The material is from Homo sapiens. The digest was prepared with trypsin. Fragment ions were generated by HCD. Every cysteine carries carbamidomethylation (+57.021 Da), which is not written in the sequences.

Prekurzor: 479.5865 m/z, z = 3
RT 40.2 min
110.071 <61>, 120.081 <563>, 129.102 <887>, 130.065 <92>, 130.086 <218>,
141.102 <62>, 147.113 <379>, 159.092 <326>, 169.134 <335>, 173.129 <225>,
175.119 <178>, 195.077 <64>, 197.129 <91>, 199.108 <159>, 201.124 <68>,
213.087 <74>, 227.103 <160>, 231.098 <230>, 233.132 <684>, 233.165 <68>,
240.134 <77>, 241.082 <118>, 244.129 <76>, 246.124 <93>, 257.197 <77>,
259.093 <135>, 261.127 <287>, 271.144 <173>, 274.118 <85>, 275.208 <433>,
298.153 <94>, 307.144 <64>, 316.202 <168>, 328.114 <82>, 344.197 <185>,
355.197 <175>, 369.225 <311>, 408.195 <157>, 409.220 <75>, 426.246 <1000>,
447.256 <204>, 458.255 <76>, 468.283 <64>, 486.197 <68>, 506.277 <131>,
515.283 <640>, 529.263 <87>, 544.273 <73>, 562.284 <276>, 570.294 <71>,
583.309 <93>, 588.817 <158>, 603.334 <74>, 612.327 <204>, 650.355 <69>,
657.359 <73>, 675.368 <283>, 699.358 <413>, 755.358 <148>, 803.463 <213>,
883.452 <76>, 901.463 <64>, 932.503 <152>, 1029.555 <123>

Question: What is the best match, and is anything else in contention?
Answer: M(+15.99)LFPEKLDGDKK
Certainty: 0.99

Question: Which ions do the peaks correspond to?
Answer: 120.081 -> Imm-F, 129.102 -> y1-18, 130.086 -> y1-17, 147.113 -> y1, 197.129 -> b2-64, 233.132 -> a2, 257.197 -> y2-18, 261.127 -> b2, 275.208 -> y2, 344.197 -> b3-64, 355.197 -> int(PEK), 408.195 -> b3, 447.256 -> y4, 458.255 -> parent-64^3, 468.283 -> int(PEKL), 506.277 -> y9-18^2, 515.283 -> y9^2, 544.273 -> y5-18, 562.284 -> y5, 570.294 -> b5-64, 583.309 -> int(PEKLD), 588.817 -> y10^2, 657.359 -> y6-18, 675.368 -> y6, 803.463 -> y7, 932.503 -> y8, 1029.555 -> y9

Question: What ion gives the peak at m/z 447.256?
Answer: m/z 447.256 = y4; the last 4 residues (GDKK), charge 1+.

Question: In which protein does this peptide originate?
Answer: Unconventional myosin-If (MYO1F, O00160), residues 542 to 553.